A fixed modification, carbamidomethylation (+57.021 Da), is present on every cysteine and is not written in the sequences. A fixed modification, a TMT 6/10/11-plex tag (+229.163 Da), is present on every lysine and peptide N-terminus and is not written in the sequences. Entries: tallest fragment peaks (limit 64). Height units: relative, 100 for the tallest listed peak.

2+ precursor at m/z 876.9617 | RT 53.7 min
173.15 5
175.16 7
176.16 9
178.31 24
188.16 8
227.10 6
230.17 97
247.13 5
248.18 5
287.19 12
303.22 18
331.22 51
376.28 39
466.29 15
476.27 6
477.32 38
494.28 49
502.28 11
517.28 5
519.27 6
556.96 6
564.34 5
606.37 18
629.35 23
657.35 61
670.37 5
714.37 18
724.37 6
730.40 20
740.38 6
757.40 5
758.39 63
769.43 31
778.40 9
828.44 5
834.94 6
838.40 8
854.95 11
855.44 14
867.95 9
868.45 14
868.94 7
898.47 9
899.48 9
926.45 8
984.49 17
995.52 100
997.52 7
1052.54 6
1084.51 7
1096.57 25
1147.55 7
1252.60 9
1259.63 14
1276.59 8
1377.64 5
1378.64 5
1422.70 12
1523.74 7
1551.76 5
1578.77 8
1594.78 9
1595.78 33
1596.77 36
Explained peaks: y1 376.28, y2 477.32, y3 606.37, y4 769.43, y5 898.47, y6 995.52, y7 1096.57, y8 1259.63, y9 1422.70, b1 331.22, b2 494.28, b3 657.35, b4 758.39, b5 855.44, b6 984.49, b7 1147.55, b8 1276.59, b9 1377.64, b2-H2O 476.27, b4-H2O 740.38, a1 303.22, a2 466.29, a3 629.35, a4 730.40, precursor-H2O²⁺ 867.95, int. PE 227.10, tag ion 230.17, precursor-H2O²⁺ isotope 868.45, y5 isotope 899.48, b9 isotope 1378.64
Peptide matches:
* TYYTPEYETK | near certain
Modifications: only the fixed ones; Monoisotopic mass: 1751.9024 Da; Backbone bonds with an ion: 9 of 9; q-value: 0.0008; Measured neutral mass: 1751.909 Da; Termini: one end was not made by the enzyme; Order not shown by the fragments: none

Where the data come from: The biological source of the sample is Arabidopsis thaliana. Sample conditions: strain: Col-4; material: seedlings; genotype: wild type; medium: half-strength Murashige and Skoog, 1% sucrose, agar; fraction: 5. Protease for the digest: trypsin. Note that the data were acquired on Orbitrap Fusion Lumos with HCD fragmentation.